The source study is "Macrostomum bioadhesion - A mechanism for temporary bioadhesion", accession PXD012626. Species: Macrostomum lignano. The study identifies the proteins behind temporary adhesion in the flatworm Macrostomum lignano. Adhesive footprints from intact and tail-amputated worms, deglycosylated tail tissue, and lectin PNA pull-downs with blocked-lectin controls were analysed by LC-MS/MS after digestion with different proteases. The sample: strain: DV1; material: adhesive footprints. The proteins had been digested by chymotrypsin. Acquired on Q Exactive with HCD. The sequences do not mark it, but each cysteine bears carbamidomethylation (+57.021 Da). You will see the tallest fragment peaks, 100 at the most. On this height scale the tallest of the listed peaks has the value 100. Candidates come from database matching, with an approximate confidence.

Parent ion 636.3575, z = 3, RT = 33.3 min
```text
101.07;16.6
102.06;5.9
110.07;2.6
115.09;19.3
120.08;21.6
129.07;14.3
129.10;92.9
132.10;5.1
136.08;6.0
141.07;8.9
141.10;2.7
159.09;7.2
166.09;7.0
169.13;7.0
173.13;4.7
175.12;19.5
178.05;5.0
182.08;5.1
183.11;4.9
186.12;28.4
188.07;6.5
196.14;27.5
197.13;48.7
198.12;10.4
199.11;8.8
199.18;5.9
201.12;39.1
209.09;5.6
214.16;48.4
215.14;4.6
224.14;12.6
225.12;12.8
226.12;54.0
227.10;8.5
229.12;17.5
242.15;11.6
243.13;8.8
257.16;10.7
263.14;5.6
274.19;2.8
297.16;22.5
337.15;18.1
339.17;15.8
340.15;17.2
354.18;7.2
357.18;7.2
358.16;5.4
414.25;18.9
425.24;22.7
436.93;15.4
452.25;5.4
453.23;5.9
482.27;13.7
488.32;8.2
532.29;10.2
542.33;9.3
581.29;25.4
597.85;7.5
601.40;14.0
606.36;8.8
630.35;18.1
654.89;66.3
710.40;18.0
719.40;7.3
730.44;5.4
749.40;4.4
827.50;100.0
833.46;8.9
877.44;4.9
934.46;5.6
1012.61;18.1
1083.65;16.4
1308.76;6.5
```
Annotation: {"y1": 175.12, "y2": 274.19, "y4": 488.32, "y5": 601.40, "y6": 730.44, "y7": 827.50, "y7^2": 414.25, "y9": 1012.61, "y10": 1083.65, "y10^2": 542.33, "y11^2": 606.36, "y12": 1308.76, "y12^2": 654.89, "y13^2": 719.40, "y15^2": 833.46, "b2": 242.15, "b3": 357.18, "y2-17": 257.16, "y11-17^2": 597.85, "y13-18^2": 710.40, "b2-18": 224.14, "b2-17": 225.12, "b3-18": 339.17, "b3-17": 340.15, "b4-18": 452.25, "b4-17": 453.23, "b5-18": 581.29, "b8-18": 877.44, "b9-18": 934.46, "a1": 101.07, "a2": 214.16, "precursor-18^3": 630.35, "internal-AG": 129.07, "internal-GK": 186.12, "internal-IT-18": 197.13, "internal-PQ-28": 198.12, "internal-EP-28": 199.11, "internal-LD-28": 201.12, "internal-EP-18": 209.09, "internal-IT": 215.14, "internal-PQ": 226.12, "internal-EP": 227.10, "internal-LD": 229.12, "internal-IE": 243.13, "internal-PQA": 297.16, "internal-PQAG": 354.18, "internal-DIE": 358.16, "internal-PQAGK": 482.27, "immonium E": 102.06}
Ranking:
- QLDIEPQAGKPEITIVR (prob. 99%)
Molecular formula: C84H143N23O27 | Calculated monoisotopic mass: 1906.0524 Da | Precursor mass error: -0.9 ppm | Explained intensity: 73% | Bond coverage: 13 of 16 | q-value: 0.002 | Specificity: one end was not made by the enzyme